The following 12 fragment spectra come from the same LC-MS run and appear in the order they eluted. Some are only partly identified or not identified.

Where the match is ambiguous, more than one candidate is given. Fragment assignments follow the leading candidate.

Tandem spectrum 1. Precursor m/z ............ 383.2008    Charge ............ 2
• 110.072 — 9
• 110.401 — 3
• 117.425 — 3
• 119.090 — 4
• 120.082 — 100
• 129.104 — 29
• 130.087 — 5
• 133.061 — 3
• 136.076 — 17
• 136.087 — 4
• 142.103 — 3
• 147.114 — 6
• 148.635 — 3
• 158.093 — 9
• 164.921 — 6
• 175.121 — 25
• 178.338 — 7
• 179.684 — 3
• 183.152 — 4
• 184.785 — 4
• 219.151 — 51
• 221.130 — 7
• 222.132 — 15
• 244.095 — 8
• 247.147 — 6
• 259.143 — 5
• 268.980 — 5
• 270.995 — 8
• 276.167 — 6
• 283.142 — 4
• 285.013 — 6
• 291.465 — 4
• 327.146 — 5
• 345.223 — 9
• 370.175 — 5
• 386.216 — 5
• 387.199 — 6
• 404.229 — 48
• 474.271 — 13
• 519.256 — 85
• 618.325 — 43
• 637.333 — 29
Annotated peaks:
* 120.082 = imm. F
* 158.093 = y1-17
* 175.121 = y1
* 219.151 = a2
* 244.095 = int. GDA
* 247.147 = b2
* 259.143 = y2-17
* 276.167 = y2
* 519.256 = y5
* 618.325 = y6
Top candidate: FVGDATR
How sure: 70%
Other candidates: FVDGATR, probability 15%
Precursor neutral mass: 764.387 Da

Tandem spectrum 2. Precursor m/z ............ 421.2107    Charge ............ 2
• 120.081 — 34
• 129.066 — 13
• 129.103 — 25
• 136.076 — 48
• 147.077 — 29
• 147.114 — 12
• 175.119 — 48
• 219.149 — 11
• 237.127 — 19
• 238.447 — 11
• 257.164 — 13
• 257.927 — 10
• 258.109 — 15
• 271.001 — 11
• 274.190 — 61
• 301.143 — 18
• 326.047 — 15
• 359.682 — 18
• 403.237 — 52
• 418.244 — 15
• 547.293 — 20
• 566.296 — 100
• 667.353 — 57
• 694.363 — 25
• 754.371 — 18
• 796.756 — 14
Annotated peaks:
* 136.076 = imm. Y
* 147.077 = a2
* 175.119 = y1
* 257.164 = y2-17
* 258.109 = b3-18
* 274.190 = y2
* 403.237 = y3
* 566.296 = y4
* 667.353 = y5
* 754.371 = y6
Top candidate: SSTYEVR
How sure: 99%
Other candidates: -
Molecular formula: C35H56N10O14
Share of listed intensity explained: 62%
Precursor neutral mass: 840.407 Da
Order taken from the database: none

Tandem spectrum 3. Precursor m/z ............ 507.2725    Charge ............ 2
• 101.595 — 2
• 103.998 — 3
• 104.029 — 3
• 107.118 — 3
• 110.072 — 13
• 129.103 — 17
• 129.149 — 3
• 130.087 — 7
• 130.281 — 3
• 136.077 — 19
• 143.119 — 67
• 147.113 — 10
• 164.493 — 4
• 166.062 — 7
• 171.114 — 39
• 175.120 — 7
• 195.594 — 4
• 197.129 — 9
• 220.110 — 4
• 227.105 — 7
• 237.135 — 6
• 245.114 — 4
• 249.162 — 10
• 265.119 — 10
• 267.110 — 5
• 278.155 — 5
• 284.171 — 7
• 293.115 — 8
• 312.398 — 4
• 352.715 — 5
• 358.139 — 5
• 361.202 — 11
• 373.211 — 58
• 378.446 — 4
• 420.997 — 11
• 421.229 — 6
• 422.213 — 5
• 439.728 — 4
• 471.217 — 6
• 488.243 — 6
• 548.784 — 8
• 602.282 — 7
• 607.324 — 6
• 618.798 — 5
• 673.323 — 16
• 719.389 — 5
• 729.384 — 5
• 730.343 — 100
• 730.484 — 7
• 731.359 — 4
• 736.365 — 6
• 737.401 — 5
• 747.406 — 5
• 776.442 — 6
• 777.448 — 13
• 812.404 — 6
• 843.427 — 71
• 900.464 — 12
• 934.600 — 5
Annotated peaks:
* 129.103 = y1-18
* 130.087 = y1-17
* 143.119 = a2
* 147.113 = y1
* 171.114 = b2
* 227.105 = int. PE
* 358.139 = int. GAND
* 373.211 = y3
* 422.213 = y8^2
* 471.217 = y4-17
* 488.243 = y4
* 602.282 = y5
* 673.323 = y6
* 730.343 = y7
* 843.427 = y8
Top candidate: AVLGANDPEK
How sure: 99%
Other candidates: -
Molecular formula: C43H72N12O16
Share of listed intensity explained: 60%
Precursor neutral mass: 1012.530 Da
Order taken from the database: A1-V2, P8-E9

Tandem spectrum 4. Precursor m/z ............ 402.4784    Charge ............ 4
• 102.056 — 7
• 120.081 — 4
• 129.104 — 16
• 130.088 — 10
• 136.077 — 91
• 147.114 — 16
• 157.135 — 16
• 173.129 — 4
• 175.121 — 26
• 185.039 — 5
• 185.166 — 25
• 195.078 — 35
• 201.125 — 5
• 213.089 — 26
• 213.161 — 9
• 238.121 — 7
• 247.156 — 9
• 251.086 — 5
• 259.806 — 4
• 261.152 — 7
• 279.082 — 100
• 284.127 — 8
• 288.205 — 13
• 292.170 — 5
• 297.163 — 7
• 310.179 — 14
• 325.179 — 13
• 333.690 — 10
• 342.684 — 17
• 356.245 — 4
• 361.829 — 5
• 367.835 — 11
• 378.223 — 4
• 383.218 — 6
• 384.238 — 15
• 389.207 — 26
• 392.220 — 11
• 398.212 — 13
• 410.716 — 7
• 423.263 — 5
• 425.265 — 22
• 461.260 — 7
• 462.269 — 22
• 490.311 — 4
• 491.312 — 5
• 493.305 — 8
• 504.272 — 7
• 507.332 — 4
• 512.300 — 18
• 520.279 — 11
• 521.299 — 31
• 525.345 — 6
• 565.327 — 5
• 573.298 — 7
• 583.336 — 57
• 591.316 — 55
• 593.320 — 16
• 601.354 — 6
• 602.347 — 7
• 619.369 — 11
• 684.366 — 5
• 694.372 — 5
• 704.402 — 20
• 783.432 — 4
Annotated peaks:
* 136.077 = imm. Y
* 175.121 = y1
* 310.179 = y5^2
* 383.218 = y3
* 410.716 = y7^2
* 507.332 = b5-18
* 520.279 = y4
* 525.345 = b5
Top candidate: KPLVSVYSNVHAHR
How sure: 90%
Other candidates: -
Molecular formula: C72H115N23O19
Share of listed intensity explained: 17%
Precursor neutral mass: 1605.884 Da
Order taken from the database: K1-S5, V6-Y7, S8-N9, A12-H13
Probably mixed in: RLNHYVLYK [z=3] - y1 147.114, b3 384.238, y3 423.263, b4 521.299, b5 684.366, b6 783.432

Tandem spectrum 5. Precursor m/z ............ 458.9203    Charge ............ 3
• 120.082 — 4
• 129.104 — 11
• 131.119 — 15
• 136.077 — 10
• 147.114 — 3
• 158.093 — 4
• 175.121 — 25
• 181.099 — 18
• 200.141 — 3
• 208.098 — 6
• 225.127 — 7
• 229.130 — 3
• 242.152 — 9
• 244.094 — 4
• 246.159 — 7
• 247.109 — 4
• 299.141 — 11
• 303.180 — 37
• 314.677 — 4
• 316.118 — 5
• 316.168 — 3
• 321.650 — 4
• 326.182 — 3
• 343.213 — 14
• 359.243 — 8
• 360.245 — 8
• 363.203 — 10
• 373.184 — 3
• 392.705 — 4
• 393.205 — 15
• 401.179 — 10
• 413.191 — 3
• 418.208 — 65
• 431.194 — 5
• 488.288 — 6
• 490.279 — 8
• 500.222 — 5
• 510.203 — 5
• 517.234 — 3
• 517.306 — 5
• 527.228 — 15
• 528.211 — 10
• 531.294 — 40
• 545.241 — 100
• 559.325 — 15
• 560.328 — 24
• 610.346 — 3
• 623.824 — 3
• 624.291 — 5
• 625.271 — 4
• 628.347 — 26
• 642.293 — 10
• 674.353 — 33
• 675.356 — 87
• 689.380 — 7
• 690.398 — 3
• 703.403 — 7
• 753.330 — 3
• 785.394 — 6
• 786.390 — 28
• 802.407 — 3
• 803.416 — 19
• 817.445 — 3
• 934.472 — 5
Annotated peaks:
* 120.082 = imm. F
* 158.093 = y1-17
* 175.121 = y1
* 229.130 = y2-17
* 246.159 = y2
* 326.182 = y3-17
* 343.213 = y3
* 490.279 = y4
* 623.824 = y11^2
* 690.398 = y6
* 802.407 = y7-17
* 934.472 = y8
Top candidate: KPSKDESLFPAR
How sure: 90%
Other candidates: -
Molecular formula: C61H99N17O19
Share of listed intensity explained: 10%
Precursor neutral mass: 1373.739 Da
Order taken from the database: P2-K4, D5-E6, S7-L8
Probably mixed in: LQDAEIAR [z=2] - b2 242.152, y3 359.243, y4 488.288, y5 559.325, y6 674.353

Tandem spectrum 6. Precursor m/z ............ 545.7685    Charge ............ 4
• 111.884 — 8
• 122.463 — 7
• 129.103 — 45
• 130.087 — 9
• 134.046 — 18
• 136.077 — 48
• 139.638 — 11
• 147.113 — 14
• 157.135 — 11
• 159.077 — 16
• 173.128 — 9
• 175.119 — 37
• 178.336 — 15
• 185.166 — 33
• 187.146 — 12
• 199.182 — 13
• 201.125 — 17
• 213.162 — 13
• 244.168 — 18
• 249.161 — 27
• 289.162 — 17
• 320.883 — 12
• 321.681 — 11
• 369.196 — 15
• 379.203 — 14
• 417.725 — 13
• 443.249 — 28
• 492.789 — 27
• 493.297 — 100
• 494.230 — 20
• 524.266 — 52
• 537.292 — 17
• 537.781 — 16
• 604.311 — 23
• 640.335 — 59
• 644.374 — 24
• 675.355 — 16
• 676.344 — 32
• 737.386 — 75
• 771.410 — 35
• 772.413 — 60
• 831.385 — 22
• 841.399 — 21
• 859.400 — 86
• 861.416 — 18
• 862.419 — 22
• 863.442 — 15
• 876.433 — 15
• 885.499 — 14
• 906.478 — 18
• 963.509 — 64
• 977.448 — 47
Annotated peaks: -
Top candidate: unidentified
Precursor neutral mass: 2179.045 Da

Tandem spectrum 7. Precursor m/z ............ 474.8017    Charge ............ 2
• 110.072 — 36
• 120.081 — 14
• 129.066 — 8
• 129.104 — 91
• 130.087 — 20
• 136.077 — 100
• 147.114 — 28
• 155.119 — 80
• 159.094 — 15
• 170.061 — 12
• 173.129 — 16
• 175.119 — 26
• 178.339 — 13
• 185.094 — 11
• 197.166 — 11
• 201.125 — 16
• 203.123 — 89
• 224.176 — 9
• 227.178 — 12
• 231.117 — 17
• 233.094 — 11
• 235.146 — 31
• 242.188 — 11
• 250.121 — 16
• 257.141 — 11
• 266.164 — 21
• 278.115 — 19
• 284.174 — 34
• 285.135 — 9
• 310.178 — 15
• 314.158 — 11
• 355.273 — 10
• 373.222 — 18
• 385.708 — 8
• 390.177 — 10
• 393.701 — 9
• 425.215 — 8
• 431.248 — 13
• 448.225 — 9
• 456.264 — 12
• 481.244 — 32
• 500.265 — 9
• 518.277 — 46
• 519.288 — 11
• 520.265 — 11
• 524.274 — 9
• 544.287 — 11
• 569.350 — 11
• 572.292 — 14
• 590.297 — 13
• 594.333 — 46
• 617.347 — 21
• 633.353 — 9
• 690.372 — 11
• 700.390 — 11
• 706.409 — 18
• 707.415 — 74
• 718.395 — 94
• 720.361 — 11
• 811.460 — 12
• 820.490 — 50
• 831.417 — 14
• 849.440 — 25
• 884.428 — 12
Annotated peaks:
* 129.104 = y1-18
* 130.087 = y1-17
* 136.077 = imm. Y
* 147.114 = y1
* 224.176 = b2-18
* 242.188 = b2
* 310.178 = y2
* 355.273 = b3
* 448.225 = int. LGNY
* 481.244 = y4
* 594.333 = y5
* 707.415 = y6
* 820.490 = y7
Top candidate: KLILGNYK
How sure: 99%
Other candidates: -
Molecular formula: C45H77N11O11
Share of listed intensity explained: 33%
Precursor neutral mass: 947.589 Da
Order taken from the database: G5-N6

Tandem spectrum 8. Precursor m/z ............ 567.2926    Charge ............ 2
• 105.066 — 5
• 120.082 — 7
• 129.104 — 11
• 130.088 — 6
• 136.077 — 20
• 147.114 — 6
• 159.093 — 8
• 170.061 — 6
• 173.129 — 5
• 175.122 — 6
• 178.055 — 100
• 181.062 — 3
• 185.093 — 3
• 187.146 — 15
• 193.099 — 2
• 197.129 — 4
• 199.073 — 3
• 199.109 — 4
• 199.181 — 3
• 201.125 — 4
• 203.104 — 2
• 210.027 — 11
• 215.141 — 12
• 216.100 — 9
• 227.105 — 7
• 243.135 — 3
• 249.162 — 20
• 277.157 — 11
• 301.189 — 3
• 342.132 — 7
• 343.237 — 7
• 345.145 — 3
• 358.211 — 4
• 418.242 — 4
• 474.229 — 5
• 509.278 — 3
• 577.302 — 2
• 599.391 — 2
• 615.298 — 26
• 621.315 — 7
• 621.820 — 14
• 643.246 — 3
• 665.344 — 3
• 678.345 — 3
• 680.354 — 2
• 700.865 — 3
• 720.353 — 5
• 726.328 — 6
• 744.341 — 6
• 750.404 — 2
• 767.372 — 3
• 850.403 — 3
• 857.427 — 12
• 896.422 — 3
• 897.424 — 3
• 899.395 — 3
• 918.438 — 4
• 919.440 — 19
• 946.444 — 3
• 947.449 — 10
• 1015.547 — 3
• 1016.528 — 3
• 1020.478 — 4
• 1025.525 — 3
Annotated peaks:
* 129.104 = y1-18
* 130.088 = y1-17
* 136.077 = imm. Y
* 147.114 = y1
* 249.162 = a2
* 277.157 = b2
* 301.189 = y3
* 358.211 = y4
* 615.298 = y6
* 726.328 = y7-18
* 744.341 = y7
* 857.427 = y8
Top candidate: YLIEPC(+57.02)GPGK
How sure: 99%
Other candidates: -
Molecular formula: C51H80N12O15S
Share of listed intensity explained: 26%
Precursor neutral mass: 1132.571 Da
Order taken from the database: Y1-L2, P5-C6, P8-G9

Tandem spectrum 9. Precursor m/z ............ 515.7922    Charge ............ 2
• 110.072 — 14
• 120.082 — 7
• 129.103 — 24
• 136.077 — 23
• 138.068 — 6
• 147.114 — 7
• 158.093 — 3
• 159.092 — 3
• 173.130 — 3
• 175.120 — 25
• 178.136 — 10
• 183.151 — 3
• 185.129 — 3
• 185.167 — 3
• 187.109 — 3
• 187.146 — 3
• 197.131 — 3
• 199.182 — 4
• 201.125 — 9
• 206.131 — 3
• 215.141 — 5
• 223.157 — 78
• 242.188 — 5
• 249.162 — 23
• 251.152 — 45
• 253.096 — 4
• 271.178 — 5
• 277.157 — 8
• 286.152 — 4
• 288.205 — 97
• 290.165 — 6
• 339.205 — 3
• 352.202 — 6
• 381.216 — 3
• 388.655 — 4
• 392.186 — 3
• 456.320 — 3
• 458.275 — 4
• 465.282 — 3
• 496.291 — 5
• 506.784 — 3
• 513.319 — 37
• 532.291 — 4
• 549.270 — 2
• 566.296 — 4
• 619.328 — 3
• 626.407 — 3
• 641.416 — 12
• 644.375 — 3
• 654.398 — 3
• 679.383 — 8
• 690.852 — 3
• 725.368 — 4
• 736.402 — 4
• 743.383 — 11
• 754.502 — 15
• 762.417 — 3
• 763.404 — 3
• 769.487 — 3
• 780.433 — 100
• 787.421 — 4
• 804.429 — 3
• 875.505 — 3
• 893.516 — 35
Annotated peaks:
* 110.072 = imm. H
* 136.077 = imm. Y
* 158.093 = y1-17
* 175.120 = y1
* 187.146 = int. IT-28
* 197.131 = int. IT-18
* 215.141 = int. IT
* 223.157 = a2
* 249.162 = int. LY-28
* 251.152 = b2
* 271.178 = y2-17
* 277.157 = int. LY
* 288.205 = y2
* 352.202 = b3
* 392.186 = int. LYD
* 465.282 = b4
* 506.784 = prec-18^2
* 549.270 = y4-17
* 566.296 = y4
* 679.383 = y5
* 725.368 = b6-18
* 743.383 = b6
* 762.417 = y6-18
* 763.404 = y6-17
* 780.433 = y6
* 875.505 = y7-18
* 893.516 = y7
Top candidate: HITLYDIR
How sure: 99%
Other candidates: -
Molecular formula: C47H75N13O13
Share of listed intensity explained: 70%
Precursor neutral mass: 1029.570 Da
Order taken from the database: Y5-D6

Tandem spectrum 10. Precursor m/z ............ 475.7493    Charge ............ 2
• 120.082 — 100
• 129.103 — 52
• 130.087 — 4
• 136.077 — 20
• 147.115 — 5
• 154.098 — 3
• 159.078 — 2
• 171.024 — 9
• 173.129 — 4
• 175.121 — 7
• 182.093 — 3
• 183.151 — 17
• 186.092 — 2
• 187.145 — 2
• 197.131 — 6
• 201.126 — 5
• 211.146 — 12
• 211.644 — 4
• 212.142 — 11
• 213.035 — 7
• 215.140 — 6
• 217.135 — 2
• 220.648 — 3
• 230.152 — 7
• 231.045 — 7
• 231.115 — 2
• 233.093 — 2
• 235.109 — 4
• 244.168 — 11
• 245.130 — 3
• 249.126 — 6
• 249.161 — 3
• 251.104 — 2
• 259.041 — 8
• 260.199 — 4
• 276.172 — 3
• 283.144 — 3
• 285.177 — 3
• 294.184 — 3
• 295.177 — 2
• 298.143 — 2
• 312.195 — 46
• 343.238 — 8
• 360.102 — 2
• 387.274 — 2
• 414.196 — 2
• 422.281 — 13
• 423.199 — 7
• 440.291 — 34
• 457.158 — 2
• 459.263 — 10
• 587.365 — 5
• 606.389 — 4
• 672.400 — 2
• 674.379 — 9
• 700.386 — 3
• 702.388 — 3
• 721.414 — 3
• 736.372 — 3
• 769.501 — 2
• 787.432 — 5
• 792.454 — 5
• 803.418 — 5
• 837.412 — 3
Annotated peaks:
* 129.103 = y1-18
* 130.087 = y1-17
* 136.077 = imm. Y
* 147.115 = y1
* 244.168 = y2
* 251.104 = a2
* 672.400 = y6
* 787.432 = y7
Top candidate: YDDISLPK
How sure: 55%
Other candidates: ITTDEMIK, probability 10%
Precursor neutral mass: 949.484 Da

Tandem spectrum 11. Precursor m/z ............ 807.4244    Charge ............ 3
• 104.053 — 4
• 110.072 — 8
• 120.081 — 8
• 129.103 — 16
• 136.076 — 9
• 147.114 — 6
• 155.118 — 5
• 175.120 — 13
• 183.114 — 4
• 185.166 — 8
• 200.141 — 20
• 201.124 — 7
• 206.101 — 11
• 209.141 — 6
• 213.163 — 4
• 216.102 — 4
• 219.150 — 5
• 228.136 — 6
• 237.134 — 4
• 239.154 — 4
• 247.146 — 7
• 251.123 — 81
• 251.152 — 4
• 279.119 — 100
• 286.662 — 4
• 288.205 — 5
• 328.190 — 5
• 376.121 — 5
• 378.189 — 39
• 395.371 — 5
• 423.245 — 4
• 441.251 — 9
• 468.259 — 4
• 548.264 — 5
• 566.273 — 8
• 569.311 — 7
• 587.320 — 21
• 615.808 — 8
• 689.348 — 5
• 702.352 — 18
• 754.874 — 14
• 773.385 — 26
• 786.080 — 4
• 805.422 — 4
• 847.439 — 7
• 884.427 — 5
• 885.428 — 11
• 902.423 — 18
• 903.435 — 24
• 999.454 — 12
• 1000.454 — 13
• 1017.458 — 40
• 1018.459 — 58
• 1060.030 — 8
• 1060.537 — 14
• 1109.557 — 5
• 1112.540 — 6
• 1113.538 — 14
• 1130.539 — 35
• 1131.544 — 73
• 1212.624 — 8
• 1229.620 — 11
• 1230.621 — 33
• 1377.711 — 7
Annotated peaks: -
Top candidate: unknown
Precursor neutral mass: 2419.251 Da

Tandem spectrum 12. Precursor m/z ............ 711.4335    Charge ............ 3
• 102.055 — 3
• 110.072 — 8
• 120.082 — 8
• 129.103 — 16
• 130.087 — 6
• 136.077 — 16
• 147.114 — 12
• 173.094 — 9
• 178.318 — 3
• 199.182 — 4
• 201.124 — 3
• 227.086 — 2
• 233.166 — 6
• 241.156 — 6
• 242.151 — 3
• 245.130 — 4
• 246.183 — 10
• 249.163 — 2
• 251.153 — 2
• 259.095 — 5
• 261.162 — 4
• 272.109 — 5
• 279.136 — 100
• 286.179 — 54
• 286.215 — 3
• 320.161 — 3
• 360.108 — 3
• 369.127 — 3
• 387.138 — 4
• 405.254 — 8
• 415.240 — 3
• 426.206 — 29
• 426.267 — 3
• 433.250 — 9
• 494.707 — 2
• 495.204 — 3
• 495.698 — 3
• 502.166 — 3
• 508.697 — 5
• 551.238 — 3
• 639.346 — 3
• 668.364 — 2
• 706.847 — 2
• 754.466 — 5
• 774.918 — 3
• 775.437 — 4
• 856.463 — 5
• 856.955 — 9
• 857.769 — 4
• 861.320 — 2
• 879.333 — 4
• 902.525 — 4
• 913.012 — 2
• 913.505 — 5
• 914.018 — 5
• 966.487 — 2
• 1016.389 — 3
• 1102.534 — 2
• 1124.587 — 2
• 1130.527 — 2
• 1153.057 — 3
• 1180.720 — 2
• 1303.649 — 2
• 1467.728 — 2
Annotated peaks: -
Top candidate: unassigned
Precursor neutral mass: 2131.279 Da

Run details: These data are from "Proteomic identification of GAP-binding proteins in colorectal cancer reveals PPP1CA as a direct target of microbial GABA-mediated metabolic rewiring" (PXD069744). Sample organism: Homo sapiens. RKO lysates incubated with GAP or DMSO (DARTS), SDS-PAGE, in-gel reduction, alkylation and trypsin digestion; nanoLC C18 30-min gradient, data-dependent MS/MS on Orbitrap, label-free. Sample details: strain: RKO; material: cell lysate; health: colorectal cancer; treatment: vehicle (DMSO). Digestion enzyme: trypsin. For these measurements the instrument was Orbitrap Fusion Lumos and fragmentation was done by HCD.